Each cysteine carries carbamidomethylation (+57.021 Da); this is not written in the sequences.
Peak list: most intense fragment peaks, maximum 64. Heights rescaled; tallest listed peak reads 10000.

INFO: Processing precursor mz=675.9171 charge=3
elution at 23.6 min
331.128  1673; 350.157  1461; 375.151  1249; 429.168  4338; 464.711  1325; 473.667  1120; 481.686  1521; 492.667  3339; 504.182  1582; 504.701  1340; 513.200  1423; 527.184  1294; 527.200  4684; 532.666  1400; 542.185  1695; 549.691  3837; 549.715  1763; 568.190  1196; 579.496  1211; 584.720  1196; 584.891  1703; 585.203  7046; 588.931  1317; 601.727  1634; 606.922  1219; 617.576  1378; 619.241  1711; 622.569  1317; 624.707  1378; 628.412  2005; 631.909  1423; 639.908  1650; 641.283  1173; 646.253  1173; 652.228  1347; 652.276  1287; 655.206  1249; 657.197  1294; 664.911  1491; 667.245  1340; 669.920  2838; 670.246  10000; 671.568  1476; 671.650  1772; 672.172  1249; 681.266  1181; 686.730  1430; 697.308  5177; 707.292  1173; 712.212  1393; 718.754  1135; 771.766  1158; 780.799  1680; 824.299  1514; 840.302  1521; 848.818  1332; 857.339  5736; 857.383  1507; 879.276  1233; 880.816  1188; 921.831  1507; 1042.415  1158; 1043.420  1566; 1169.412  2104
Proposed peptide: DGTGHY[Phospho]LCNACGLY[Phospho]HK
ID confidence: probable, 90%
Next best: -
Modifications: phosphorylation on Y6 and phosphorylation on Y14; Formula: C79H118N24O31P2S2; Error: -0.8 ppm; Explained intensity: 46%; Backbone bonds with an ion: 7 of 15; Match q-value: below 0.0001; Neutral mass: 2024.729 Da
Fragment annotation:
- parent-NH3³⁺, 670.246
- b10²⁺, 585.203
- y6, 857.339
- y5, 697.308
- y3, 527.200
- y6²⁺, 429.168
- b9²⁺, 549.691
- b8²⁺, 492.667
- parent-H2O³⁺, 669.920
- b10, 1169.412
- b4, 331.128
- y9²⁺, 601.727
- y6-NH3, 840.302
- b7, 824.299
- y8-NH3²⁺, 513.200
- y8, 1042.415

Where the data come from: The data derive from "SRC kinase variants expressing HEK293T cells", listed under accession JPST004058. Taxonomy: Homo sapiens. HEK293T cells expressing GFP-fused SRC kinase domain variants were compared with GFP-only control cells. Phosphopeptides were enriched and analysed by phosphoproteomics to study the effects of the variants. The sample: strain: HEK293T; material: cell lysate; extract: TiO2 phosphopeptide enrichment. The protease used was trypsin.